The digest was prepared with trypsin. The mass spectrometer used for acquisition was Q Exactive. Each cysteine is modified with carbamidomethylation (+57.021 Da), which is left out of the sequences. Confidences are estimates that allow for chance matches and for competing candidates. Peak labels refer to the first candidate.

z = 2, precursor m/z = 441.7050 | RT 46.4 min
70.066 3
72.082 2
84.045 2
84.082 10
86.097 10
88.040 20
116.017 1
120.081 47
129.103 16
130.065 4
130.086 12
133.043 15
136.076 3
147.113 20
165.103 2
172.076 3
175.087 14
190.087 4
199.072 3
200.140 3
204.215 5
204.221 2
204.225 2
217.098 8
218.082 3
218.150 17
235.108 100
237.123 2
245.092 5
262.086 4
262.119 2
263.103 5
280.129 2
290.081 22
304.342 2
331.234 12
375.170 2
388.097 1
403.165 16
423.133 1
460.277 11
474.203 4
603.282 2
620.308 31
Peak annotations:
235.108 a2
120.081 F immonium
620.308 y5
290.081 int CE
88.040 a1
147.113 y1
218.150 y2
129.103 y1-H2O
403.165 int CEL
133.043 C(cam) immonium
331.234 y3
130.086 y1-NH3
460.277 y4
86.097 L/I immonium
84.082 K-NH3 immonium
245.092 b2-H2O
263.103 b2
262.086 int CE-CO
474.203 int CELA
200.140 y2-H2O
603.282 y5-NH3
84.045 E-H2O immonium
423.133 b3
Best match: DFCELAK 99%
Modified residues: only the fixed ones
Calculated mass: 881.3953 Da
Precursor error: +0.2 ppm
Bond coverage: 5 of 6
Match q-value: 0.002
Order not fixed by the main ion series: D1-F2